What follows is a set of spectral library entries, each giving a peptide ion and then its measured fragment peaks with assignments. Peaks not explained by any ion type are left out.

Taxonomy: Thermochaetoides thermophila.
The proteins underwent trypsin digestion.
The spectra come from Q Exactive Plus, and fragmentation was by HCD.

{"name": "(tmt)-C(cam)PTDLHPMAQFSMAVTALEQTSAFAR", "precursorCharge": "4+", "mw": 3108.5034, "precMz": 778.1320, "mz": [104.053, 120.080, 175.118, 230.169, 240.097, 246.155, 258.107, 276.132, 393.224, 464.261, 477.239, 551.293, 591.284, 591.782, 626.803, 635.312, 652.339, 690.832, 703.326, 762.388, 763.370, 764.367, 780.399, 798.877, 807.883, 816.409, 864.397, 873.402, 891.429, 908.921, 909.431, 953.468, 958.450, 958.955, 999.972, 1022.524, 1093.562, 1194.609], "intensity": [6, 21, 9, 6, 8, 5, 8, 7, 8, 8, 6, 22, 6, 7, 16, 6, 29, 35, 18, 6, 6, 31, 43, 59, 48, 14, 34, 28, 9, 61, 100, 32, 8, 11, 14, 37, 18, 19], "assignment": ["Imm-M", "Imm-F", "y1", "cleaved tag", "int(EQ-H2O)", "y2", "int(EQ)", "int(QF)", "y3", "y4", "b6^2+", "y5", "b8^2+", "b8^2+ iso1", "b9^2+", "y6-NH3", "y6", "b10^2+", "b4", "y7-H2O", "y7-NH3", "b11^2+", "y7", "b12-H2O^2+", "b12^2+", "b5", "b13-H2O^2+", "b13^2+", "y8-H2O", "b14^2+", "b14^2+ iso1", "b6", "b15^2+", "b15^2+ iso1", "b16-H2O^2+", "y9", "y10", "y11"]}
Confidence in the match: confident, 99%

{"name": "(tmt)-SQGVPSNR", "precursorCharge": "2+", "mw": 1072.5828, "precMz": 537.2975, "mz": [112.086, 158.092, 175.119, 230.170, 272.134, 289.161, 289.206, 299.134, 317.200, 445.258, 456.219, 473.246, 502.281, 528.292, 528.787, 572.311, 573.355, 601.349, 629.333, 739.385, 740.370, 757.390, 785.435, 899.477], "intensity": [5, 6, 41, 30, 13, 6, 8, 5, 11, 13, 36, 30, 35, 36, 49, 4, 43, 100, 18, 3, 4, 16, 12, 19], "assignment": ["Imm-R-NH3", "y1-NH3", "y1", "cleaved tag", "y2-NH3", "y2", "a1", "int(PSN)", "b1", "b2", "y4-NH3", "y4", "b3", "parent-H2O^2+", "parent-NH3^2+", "y5", "a4", "b4", "y6", "y7-H2O", "y7-NH3", "y7", "b6", "b7"]}
Confidence in the match: confident, 99%

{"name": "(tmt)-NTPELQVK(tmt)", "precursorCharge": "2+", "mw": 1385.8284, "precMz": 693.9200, "mz": [230.169, 316.217, 344.212, 376.274, 417.265, 445.258, 475.342, 603.402, 671.355, 684.914, 685.409, 716.483, 756.443, 784.437, 845.522, 884.501, 912.497, 942.580, 1011.566, 1043.629], "intensity": [64, 7, 42, 43, 28, 48, 22, 22, 23, 29, 45, 22, 6, 23, 8, 7, 35, 100, 20, 26], "assignment": ["cleaved tag", "a1", "b1", "y1", "a2", "b2", "y2", "y3", "b4", "parent-H2O^2+", "parent-NH3^2+", "y4", "a5", "b5", "y5", "a6", "b6", "y6", "b7", "y7"]}
Confidence in the match: confident, 99%

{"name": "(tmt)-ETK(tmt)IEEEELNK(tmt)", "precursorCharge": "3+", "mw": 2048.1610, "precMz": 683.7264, "mz": [230.170, 331.218, 359.212, 376.274, 409.262, 460.261, 465.805, 490.317, 530.325, 594.848, 603.402, 659.368, 677.724, 723.890, 732.446, 780.432, 795.459, 837.454, 837.949, 845.984, 861.487, 990.529, 1119.571, 1232.663, 1446.771], "intensity": [94, 8, 17, 34, 16, 7, 17, 47, 51, 45, 39, 52, 71, 100, 31, 34, 8, 25, 29, 39, 33, 31, 24, 13, 7], "assignment": ["cleaved tag", "a1", "b1", "y1", "b3^2+", "b2", "b4^2+", "y2", "b5^2+", "b6^2+", "y3", "b7^2+", "parent-H2O^3+", "b8^2+", "y4", "b9^2+", "y9^2+", "b10^2+", "b10^2+ iso1", "y10^2+", "y5", "y6", "y7", "y8", "b8"]}
Confidence in the match: confident, 99%